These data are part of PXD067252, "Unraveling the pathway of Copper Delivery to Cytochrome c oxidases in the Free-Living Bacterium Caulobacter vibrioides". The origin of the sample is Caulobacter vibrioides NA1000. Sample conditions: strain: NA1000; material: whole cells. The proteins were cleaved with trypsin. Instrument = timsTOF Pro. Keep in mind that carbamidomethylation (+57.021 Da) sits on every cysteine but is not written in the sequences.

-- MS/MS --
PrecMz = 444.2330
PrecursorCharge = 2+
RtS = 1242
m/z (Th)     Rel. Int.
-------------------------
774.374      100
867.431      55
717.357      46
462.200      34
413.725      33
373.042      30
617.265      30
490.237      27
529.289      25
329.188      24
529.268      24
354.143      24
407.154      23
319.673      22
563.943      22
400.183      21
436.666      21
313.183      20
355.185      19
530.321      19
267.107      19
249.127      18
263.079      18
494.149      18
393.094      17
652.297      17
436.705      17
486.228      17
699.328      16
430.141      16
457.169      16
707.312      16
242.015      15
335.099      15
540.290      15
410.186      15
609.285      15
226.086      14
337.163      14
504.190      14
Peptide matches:
* LGAALDDGR - 0.95
Modified residues: none | Mass error: +0.7 ppm | Protein's organism: Caulobacter vibrioides | Order taken from the database: D6-R9
Ion assignments: 313.183 b4, 462.200 y4, 699.328 y7-H2O, 717.357 y7, 774.374 y8